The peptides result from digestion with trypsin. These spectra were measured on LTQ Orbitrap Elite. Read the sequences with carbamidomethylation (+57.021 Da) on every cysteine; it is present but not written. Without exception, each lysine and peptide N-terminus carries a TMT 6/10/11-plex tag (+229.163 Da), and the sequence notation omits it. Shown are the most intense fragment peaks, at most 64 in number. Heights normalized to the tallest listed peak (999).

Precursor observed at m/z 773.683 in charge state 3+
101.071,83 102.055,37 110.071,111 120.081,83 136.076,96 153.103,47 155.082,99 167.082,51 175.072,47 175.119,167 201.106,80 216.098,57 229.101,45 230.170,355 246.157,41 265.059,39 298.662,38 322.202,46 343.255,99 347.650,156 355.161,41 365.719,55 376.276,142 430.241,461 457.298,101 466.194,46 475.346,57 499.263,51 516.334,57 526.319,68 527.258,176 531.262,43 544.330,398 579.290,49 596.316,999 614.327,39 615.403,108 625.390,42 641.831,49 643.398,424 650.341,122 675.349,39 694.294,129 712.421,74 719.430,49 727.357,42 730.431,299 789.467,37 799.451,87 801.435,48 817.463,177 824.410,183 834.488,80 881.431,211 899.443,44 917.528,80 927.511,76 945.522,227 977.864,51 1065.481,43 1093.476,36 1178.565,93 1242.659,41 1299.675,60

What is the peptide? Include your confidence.
INSVSSQLS[+79.9663]DGPMPS[+79.9663]PSAR
Conf.: confident

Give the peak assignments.
101.071 immonium Q | 155.082 internal GP | 175.072 internal SS | 175.119 y1 | 201.106 internal PM-CO | 216.098 internal SQ | 229.101 internal PM | 230.170 intact tag | 246.157 y2 | 265.059 internal PS[+79.9663] | 298.662 y6-H3PO4++ | 343.255 b1 | 347.650 y6++ | 430.241 y4 | 457.298 b2 | 499.263 y5-H3PO4 | 516.334 a3 | 526.319 b3-H2O | 544.330 b3 | 596.316 y6-H3PO4 | 615.403 a4 | 625.390 b4-H2O | 643.398 b4 | 694.294 y6 | 712.421 b5-H2O | 727.357 y7-H3PO4 | 730.431 b5 | 789.467 a6 | 799.451 b6-H2O | 817.463 b6 | 824.410 y8-H3PO4 | 881.431 y9-H3PO4 | 917.528 a7 | 927.511 b7-H2O | 945.522 b7 | 1242.659 b10-H3PO4 | 1299.675 b11-H3PO4

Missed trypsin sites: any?
No, none.

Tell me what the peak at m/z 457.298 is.
The peak at m/z 457.298 is the ion b2, which here means the first 2 residues (IN), charge 1+.

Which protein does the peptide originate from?
Receptor-type tyrosine-protein phosphatase N2 (Ptprn2, Q63475), residues 679 to 697.